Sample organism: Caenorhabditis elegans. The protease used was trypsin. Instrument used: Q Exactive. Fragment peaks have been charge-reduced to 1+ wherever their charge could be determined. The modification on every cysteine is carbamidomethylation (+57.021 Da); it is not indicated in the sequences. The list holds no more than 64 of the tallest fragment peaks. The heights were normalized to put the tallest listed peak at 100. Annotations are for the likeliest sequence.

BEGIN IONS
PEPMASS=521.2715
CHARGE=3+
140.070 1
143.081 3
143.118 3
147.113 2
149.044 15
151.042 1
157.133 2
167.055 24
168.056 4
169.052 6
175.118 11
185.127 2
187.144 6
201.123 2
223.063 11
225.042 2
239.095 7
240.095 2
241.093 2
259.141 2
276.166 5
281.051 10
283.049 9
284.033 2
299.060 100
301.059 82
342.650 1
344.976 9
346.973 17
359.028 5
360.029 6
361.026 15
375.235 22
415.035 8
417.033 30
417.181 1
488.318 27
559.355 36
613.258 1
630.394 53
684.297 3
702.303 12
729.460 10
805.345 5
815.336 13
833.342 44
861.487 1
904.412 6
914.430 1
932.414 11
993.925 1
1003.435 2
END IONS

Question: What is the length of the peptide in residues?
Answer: Residue count: 14.

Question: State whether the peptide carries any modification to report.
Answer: No reportable modification.

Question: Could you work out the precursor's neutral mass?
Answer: A neutral mass of 1560.793 Da follows from (m/z − 1.00728) × 3.

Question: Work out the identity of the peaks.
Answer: 175.118 y(1) | 276.166 y(2) | 375.235 y(3) | 488.318 y(4) | 559.355 y(5) | 630.394 y(6) | 729.460 y(7) | 702.303 b(6) | 833.342 b(7) | 417.181 b(7)^2 | 932.414 b(8) | 259.141 y(2)-NH3 | 613.258 b(5)-H2O | 684.297 b(6)-H2O | 342.650 b(6)-H2O^2 | 815.336 b(7)-H2O | 805.345 a(7) | 904.412 a(8)

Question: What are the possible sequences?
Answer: ETDREAMVAALVTR
Confidence in the match: 0.99